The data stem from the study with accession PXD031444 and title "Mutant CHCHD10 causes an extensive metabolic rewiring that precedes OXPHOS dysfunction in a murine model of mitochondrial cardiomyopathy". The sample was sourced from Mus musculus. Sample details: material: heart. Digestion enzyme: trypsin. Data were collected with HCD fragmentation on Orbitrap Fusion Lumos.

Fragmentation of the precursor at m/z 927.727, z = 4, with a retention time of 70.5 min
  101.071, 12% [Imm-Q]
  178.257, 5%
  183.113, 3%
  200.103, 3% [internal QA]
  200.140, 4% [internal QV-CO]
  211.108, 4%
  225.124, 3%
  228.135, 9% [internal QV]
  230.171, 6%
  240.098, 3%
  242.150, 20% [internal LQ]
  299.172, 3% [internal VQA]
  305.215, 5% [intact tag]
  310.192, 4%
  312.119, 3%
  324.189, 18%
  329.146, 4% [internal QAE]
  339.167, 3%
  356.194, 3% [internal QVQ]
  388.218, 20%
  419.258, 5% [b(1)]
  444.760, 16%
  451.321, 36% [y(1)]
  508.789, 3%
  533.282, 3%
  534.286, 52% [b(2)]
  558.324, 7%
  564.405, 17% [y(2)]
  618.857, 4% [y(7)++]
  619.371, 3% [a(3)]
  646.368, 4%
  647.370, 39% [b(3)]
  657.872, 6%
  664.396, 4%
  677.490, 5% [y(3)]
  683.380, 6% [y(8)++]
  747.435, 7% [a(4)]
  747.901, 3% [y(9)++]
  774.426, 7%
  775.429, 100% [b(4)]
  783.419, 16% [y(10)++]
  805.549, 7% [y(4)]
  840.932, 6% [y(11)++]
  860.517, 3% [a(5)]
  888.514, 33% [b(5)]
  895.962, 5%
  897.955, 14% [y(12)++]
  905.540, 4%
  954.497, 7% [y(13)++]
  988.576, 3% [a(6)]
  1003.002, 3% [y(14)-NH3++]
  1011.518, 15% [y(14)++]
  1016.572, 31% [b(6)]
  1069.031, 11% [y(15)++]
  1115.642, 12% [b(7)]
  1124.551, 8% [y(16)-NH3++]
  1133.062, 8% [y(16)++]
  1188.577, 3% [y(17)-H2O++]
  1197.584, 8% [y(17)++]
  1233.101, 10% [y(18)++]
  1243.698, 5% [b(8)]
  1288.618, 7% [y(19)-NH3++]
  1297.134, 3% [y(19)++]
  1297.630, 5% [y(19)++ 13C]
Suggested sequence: [TMTpro]-NDLQLQVQAEQDNLNDAEERC[Carbamidomethyl]DQLIK[TMTpro]
Certainty: 99%
Elemental formula: C142[13C]14H257N41[15N]4O56S; Theoretical neutral mass: 3706.8718 Da; Explained intensity: 81%; Bonds covered: 23 of 25; Protein match: Myosin-6 (Myh6, Q02566); Residues: 887-912; Precursor neutral mass: 3706.879 Da